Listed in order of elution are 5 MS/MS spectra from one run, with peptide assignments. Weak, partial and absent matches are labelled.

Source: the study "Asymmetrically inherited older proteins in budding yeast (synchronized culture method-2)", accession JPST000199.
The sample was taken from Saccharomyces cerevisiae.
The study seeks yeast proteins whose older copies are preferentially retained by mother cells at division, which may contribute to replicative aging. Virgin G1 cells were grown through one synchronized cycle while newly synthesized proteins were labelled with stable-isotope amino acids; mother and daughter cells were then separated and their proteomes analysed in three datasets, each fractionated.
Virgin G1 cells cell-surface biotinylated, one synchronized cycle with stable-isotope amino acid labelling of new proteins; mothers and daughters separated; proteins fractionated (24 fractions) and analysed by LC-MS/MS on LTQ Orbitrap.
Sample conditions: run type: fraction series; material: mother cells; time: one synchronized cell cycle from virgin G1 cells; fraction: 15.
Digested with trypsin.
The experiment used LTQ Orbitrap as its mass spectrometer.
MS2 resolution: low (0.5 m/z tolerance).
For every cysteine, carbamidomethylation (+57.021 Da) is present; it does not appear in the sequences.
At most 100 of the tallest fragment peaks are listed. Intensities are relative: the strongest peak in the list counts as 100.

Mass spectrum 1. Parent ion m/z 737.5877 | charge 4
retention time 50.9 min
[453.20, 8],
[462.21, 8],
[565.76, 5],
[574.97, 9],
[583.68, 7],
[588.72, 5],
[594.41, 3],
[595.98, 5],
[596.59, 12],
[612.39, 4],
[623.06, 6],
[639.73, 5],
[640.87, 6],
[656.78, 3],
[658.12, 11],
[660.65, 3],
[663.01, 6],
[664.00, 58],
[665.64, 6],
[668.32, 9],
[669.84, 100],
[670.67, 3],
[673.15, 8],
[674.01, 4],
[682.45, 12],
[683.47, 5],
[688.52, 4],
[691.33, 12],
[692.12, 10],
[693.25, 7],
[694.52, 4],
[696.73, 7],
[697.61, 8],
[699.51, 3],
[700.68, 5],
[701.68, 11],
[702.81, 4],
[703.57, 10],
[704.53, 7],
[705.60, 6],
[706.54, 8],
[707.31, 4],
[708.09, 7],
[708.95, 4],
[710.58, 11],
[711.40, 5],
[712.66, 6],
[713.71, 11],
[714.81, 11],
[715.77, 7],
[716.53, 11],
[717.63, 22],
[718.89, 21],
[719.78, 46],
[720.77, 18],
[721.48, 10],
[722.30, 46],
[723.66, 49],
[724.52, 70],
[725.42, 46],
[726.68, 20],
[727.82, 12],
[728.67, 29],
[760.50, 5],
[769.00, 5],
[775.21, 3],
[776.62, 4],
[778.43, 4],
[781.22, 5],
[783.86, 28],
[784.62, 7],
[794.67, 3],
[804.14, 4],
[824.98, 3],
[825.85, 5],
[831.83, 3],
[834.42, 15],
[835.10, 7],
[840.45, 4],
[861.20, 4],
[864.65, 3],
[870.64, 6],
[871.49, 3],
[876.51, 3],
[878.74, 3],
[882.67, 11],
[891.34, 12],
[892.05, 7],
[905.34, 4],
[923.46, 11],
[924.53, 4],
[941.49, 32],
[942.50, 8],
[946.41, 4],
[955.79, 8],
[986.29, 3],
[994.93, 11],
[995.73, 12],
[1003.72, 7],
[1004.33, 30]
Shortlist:
1. SPNMHTATTPGANTSSNSPPLHMSSDSSK[Label:13C(6)] - medium, 80%
Fragment ions: 783.86 y(15)^2, 834.42 y(16)^2, 891.34 y(17)^2, 1004.33 y(20)^2, 669.84 y(20)^3, 703.57 y(21)^3, 668.32 b(6), 840.45 b(8), 941.49 b(9), 691.33 b(14)^2, 722.30 b(7)-NH3, 923.46 b(9)-H2O, 682.45 b(14)-H2O^2, 924.53 b(9)-H2O 13C, 942.50 b(9) 13C

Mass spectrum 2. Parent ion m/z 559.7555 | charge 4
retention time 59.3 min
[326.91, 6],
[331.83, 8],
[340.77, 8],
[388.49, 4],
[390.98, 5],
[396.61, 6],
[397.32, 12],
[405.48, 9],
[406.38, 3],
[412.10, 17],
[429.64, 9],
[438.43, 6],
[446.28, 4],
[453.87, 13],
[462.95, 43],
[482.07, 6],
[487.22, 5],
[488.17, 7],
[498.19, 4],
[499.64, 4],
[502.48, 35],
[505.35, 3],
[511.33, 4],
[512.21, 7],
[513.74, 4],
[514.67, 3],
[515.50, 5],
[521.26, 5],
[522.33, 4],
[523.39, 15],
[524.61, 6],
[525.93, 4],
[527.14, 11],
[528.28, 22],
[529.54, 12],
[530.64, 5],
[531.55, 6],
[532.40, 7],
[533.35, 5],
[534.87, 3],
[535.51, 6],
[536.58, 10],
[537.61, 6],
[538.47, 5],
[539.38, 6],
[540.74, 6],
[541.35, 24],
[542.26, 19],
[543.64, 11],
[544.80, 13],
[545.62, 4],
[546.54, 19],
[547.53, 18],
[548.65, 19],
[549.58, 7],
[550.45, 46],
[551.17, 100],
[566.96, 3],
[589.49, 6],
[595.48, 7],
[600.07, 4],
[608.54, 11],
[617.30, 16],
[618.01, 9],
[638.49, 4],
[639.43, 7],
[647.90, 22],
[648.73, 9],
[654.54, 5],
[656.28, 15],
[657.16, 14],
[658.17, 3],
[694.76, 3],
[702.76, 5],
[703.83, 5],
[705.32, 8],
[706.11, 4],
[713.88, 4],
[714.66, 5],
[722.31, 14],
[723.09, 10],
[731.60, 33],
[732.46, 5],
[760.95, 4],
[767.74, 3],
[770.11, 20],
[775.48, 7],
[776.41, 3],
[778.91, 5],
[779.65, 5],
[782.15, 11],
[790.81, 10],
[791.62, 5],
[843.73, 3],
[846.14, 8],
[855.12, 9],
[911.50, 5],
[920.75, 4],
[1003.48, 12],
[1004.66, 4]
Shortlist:
1. GGGHHSFEDAHTPMLQMYSK[Label:13C(6)] - high, 99%
Mass error: -0.2 ppm | Bonds covered: 6 of 19 | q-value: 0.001
Fragment ions: 775.48 y(6), 1003.48 y(8), 502.48 y(8)^2, 446.28 b(5), 340.77 b(7)^2, 405.48 b(8)^2, 462.95 b(9)^2, 617.30 b(12)^2, 412.10 b(12)^3, 731.60 b(14)^2, 722.31 b(14)-H2O^2, 453.87 y(7)^2 or b(9)-H2O^2, 776.41 y(6) 13C, 1004.66 y(8) 13C

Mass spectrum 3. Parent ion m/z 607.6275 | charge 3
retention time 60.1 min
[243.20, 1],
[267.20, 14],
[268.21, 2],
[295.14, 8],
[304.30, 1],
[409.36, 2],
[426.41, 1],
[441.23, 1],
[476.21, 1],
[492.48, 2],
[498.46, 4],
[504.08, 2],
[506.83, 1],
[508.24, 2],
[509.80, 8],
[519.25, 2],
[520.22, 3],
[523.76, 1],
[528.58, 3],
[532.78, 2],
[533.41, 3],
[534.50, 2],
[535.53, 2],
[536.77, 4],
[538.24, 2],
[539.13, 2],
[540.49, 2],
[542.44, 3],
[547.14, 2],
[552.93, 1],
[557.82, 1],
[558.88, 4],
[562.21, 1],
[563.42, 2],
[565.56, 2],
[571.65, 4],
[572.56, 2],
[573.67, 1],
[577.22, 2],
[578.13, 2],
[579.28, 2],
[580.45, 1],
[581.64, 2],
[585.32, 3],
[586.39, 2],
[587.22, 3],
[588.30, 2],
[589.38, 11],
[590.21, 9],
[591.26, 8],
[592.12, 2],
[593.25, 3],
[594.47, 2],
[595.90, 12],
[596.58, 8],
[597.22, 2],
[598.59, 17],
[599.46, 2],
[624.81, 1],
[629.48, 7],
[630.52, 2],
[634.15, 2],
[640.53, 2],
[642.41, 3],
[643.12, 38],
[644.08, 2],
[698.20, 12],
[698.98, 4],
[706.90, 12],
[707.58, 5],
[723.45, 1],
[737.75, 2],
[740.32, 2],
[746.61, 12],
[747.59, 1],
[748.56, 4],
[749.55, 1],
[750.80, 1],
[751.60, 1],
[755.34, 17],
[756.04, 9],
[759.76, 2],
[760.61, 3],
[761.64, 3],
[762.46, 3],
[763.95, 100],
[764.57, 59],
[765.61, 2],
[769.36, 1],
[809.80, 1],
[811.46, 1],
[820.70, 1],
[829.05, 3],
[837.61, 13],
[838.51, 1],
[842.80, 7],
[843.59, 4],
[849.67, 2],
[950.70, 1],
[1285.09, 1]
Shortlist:
1. FFNQGYNTTLSTHER[Label:13C(6)] - high, 99%
Mass error: +1.2 ppm | Bonds covered: 6 of 14 | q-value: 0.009
Fragment ions: 748.56 y(6), 532.78 y(9)^2, 643.12 y(11)^2, 706.90 y(12)^2, 763.95 y(13)^2, 837.61 y(14)^2, 295.14 b(2), 409.36 b(3), 519.25 b(4)-H2O, 520.22 b(4)-NH3, 577.22 b(5)-NH3, 267.20 a(2), 698.20 y(12)-H2O^2 or y(12)-NH3^2, 755.34 y(13)-NH3^2 or y(13)-H2O^2, 749.55 y(6) 13C

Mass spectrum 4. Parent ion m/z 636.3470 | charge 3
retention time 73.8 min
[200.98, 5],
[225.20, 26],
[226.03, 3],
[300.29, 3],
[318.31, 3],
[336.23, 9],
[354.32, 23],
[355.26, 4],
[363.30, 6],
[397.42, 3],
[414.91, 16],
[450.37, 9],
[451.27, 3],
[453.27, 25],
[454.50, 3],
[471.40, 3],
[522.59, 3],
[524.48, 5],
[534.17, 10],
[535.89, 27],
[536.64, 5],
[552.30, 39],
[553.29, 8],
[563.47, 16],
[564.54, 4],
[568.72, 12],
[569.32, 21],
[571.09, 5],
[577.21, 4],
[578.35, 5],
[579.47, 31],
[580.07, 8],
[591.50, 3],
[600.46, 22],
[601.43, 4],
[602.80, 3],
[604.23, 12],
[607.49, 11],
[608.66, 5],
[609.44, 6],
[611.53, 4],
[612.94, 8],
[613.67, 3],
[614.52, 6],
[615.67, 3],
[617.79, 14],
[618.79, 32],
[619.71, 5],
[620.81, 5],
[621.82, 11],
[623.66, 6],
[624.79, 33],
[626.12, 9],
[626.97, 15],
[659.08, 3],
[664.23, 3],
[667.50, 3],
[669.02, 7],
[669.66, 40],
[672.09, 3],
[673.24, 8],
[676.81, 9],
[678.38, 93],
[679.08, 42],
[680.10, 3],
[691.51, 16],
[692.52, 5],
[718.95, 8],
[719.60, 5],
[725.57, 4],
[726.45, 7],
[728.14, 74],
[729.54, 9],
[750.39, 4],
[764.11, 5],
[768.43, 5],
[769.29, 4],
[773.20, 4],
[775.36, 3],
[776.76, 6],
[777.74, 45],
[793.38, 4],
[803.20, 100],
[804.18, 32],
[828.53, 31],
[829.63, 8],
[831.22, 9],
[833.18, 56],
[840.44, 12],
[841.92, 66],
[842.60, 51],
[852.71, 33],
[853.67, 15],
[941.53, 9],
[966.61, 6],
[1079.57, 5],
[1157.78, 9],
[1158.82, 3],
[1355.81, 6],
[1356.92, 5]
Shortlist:
1. SHEVVPTPLIHQISGMR[Label:13C(6)] - fairly high, 85%
Mass error: +0.1 ppm | Bonds covered: 8 of 16 | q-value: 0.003
Fragment ions: 569.32 y(5), 1157.78 y(10), 579.47 y(10)^2, 1355.81 y(12), 678.38 y(12)^2, 728.14 y(13)^2, 777.74 y(14)^2, 841.92 y(15)^2, 607.49 y(16)^3, 225.20 b(2), 453.27 b(4), 552.30 b(5), 750.39 b(7), 726.45 b(13)^2, 833.18 y(15)-H2O^2, 336.23 b(3)-H2O, 354.32 b(3) or y(9)^3, 669.66 b(12)^2 or y(12)-H2O^2, 553.29 b(5) 13C, 1158.82 y(10) 13C, 1356.92 y(12) 13C

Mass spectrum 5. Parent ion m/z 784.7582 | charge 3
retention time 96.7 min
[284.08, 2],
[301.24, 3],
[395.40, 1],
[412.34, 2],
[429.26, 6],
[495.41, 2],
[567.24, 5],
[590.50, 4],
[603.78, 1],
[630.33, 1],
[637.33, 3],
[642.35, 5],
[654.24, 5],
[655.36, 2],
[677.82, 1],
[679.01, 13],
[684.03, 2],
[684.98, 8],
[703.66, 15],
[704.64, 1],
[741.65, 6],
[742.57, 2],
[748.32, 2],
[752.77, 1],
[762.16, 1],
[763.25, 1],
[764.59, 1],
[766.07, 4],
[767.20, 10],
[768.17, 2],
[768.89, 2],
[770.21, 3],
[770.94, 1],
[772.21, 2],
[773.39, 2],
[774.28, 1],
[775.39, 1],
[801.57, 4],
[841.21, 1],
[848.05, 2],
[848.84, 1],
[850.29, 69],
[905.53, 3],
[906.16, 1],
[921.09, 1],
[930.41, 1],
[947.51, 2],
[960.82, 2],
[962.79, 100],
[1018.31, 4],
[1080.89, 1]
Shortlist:
1. WNQPQPPVPEPIAHLFPPGPK[Label:13C(6)] - fairly high, 90%
Mass error: +0.2 ppm | Bonds covered: 6 of 20 | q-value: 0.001
Fragment ions: 590.50 y(11)^2, 703.66 y(13)^2, 801.57 y(15)^2, 850.29 y(16)^2, 567.24 y(16)^3, 962.79 y(18)^2, 642.35 y(18)^3, 684.98 y(19)^3, 301.24 b(2), 429.26 b(3), 654.24 b(5), 947.51 b(8), 679.01 y(19)-H2O^3, 284.08 b(2)-NH3, 412.34 b(3)-NH3, 637.33 b(5)-NH3, 655.36 b(5) 13C